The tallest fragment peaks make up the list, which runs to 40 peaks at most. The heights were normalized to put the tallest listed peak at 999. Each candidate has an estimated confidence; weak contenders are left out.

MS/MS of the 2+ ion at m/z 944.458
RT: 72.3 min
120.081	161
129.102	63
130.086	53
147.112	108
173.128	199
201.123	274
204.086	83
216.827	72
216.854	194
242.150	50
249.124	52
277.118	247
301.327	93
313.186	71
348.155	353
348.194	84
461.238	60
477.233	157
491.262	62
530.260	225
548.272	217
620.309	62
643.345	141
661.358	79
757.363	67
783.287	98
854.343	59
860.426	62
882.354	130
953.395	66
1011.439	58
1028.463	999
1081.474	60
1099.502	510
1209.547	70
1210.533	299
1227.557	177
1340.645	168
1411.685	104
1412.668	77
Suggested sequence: TVFEALQAPACHENMVK
Conf.: 0.99
Alternatives: none found
Mods: none
Theoretical neutral mass: 1886.9019 Da
Intensity explained: 85%
Backbone bonds with an ion: 11 of 16
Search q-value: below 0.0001
Taxon: Mus musculus
Stretches of unproven order: T1-V2, P9-C11, N14-V16
Fragment ions: {"y9": 1028.463, "y10": 1099.502, "FEA internal": 348.155, "y11-NH3": 1210.533, "b2": 201.123, "FE internal": 277.118, "b5-H2O": 530.260, "b5": 548.272, "a2": 173.128, "y11": 1227.557, "y12": 1340.645, "F immonium": 120.081, "b4": 477.233, "b6-H2O": 643.345, "y1": 147.112, "y13": 1411.685, "b3": 348.194, "b6": 661.358, "ALQ internal": 313.186, "y11-H2O": 1209.547, "y6": 757.363, "y1-H2O": 129.102, "y5": 620.309, "y4": 491.262, "FEAL internal": 461.238, "y10-H2O": 1081.474, "y9-NH3": 1011.439, "y1-NH3": 130.086, "FE-CO internal": 249.124, "LQ internal": 242.150}

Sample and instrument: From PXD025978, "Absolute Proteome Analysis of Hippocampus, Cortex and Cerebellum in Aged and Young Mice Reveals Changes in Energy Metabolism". In terms of species, the sample is from Mus musculus. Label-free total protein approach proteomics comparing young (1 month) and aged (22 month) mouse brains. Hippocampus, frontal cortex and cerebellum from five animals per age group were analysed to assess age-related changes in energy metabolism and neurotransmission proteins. Conditions of this sample: strain: C57BL/10J; extract: SDS lysate, MED FASP LysC and trypsin digest. The protease here was trypsin. Mass spectrometer Q Exactive HF, fragmentation HCD.